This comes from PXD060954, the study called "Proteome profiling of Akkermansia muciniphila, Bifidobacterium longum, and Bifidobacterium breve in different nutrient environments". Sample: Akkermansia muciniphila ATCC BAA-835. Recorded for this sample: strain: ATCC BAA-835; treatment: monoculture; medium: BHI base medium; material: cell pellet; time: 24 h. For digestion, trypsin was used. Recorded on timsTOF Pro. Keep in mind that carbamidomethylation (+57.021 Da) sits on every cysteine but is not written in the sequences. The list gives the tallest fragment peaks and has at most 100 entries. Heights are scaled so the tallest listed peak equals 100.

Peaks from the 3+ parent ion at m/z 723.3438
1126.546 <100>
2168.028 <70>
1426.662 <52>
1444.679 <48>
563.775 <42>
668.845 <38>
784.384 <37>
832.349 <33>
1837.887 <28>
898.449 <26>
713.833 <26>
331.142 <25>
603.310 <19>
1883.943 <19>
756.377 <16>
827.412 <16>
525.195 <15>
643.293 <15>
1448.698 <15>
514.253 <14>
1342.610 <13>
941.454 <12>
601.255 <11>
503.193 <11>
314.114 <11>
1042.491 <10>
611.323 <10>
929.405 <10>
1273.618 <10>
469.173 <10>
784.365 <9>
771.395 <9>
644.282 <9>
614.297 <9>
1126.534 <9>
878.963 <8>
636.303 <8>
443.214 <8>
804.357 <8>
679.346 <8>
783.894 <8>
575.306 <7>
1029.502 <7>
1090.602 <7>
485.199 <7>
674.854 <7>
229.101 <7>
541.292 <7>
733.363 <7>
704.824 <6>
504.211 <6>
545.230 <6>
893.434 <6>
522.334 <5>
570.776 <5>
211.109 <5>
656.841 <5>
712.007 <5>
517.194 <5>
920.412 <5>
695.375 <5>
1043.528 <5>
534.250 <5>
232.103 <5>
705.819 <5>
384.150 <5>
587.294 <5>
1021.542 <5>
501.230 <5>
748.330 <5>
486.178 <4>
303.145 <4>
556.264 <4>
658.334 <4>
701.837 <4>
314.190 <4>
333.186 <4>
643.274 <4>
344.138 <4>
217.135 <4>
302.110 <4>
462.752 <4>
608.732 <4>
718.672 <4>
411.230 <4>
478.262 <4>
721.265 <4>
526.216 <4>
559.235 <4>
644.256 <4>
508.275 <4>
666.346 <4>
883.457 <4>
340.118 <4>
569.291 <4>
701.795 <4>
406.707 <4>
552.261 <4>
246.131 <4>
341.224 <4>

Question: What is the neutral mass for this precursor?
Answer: 2167.010 Da [(m/z − 1.00728) × 3].

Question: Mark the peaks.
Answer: 443.214 = y3 | 514.253 = y4 | 643.293 = y5 | 756.377 = y6 | 827.412 = y7 | 898.449 = y8 | 1029.502 = y9 | 1126.546 = y10 | 563.775 = y10^2 | 668.845 = y12^2 | 733.363 = y13^2 | 783.894 = y14^2 | 1837.887 = y17 | 331.142 = b3 | 503.193 = b5 | 832.349 = b8 | 929.405 = b9 | 1042.491 = b10 | 611.323 = y11-18^2 | 1448.698 = y13-17 | 303.145 = a3 | 804.357 = a8 | 2168.028 = p

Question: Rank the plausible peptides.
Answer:
* CGIGDVTEPLPMAAIEAMHR (confidence 99%)